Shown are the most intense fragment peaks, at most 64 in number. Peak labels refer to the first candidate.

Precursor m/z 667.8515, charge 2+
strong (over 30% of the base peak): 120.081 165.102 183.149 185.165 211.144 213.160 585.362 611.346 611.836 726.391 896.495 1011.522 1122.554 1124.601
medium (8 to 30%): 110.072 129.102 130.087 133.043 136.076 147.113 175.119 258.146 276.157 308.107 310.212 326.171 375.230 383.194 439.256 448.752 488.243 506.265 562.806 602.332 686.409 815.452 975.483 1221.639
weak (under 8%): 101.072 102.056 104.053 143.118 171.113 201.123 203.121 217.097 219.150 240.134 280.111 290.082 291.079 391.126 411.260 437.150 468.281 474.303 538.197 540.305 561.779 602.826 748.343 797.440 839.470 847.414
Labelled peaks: 185.165 is a2, 120.081 is imm(F), 213.160 is b2, 585.362 is y5, 1122.554 is y9, 975.483 is y8, 815.452 is y7, 686.409 is y6, 147.113 is y1, 276.157 is y2, 258.146 is y2-H2O, 129.102 is y1-H2O, 130.087 is y1-NH3, 488.243 is y8++, 133.043 is imm(C(cam)), 310.212 is int(PLV), 391.126 is int(C[+57.0215]ET), 538.197 is int(FC[+57.0215]ET), 561.779 is y9++, 437.150 is int(FC[+57.0215]E), 797.440 is y7-H2O, 102.056 is imm(E), 411.260 is int(TPLV)
Putative IDs:
* LVFC[+57.0215]ETPLVEK [fairly high, 90%]
Calculated monoisotopic mass: 1333.6952 Da
Precursor mass error: -5.0 ppm
Matched intensity: 42%
Bonds covered: 7 of 10
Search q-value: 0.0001
Probable second peptide in the scan: LPLDGIDHVSIR (2+, m/z 667.88): 175.119 is y1, 211.144 is b2, 439.256 is b4, 474.303 is y4, 726.391 is y6, 839.470 is y7, 896.495 is y8, 1011.522 is y9, 1124.601 is y10

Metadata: Digestion was done with trypsin. Ion dissociation was performed by HCD.